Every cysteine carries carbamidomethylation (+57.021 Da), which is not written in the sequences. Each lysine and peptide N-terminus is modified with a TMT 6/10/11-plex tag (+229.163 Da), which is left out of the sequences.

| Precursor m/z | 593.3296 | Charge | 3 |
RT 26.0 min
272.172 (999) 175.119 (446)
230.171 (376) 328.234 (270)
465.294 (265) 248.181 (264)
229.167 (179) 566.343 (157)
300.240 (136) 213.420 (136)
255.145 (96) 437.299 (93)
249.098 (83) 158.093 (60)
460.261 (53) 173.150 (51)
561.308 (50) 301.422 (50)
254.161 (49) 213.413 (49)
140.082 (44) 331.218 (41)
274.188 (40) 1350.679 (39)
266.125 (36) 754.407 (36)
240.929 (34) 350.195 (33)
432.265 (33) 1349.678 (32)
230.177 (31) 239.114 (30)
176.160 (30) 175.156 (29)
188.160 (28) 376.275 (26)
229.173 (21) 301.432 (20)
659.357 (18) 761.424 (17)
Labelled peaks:
158.093,y1-NH3
175.119,y1
230.171,tag ion
254.161,y2-H2O
255.145,y2-NH3
272.172,y2
331.218,b1
432.265,a2
460.261,b2
561.308,b3
659.357,internal GKED
761.424,b5
Top hit: TETLSSGKEDPR (confidence 99%)
Modifications: only the fixed ones | Formula: C69[13C]8H130N18[15N]2O27 | Explained intensity: 50% | Cleavages seen: 6 of 11 | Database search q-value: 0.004 | Protein: G protein-regulated inducer of neurite outgrowth 1 (Gprin1, Q3UNH4) | Location: 389-400 | Measured neutral mass: 1776.967 Da

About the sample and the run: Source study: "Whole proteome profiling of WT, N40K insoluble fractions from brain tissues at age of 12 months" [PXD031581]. Taxonomy: Mus musculus. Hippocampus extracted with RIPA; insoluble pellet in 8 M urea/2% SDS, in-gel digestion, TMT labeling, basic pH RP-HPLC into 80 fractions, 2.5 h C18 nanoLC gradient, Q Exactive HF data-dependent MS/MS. Recorded for this sample: run type: fraction series; material: hippocampus; time: 12 months of age; extract: RIPA-insoluble fraction (8 M urea, 2% SDS); tmt mix: wild type and N40K transgenic; fraction: 36. Protease: trypsin. The spectra come from Q Exactive HF, and fragmentation was by HCD.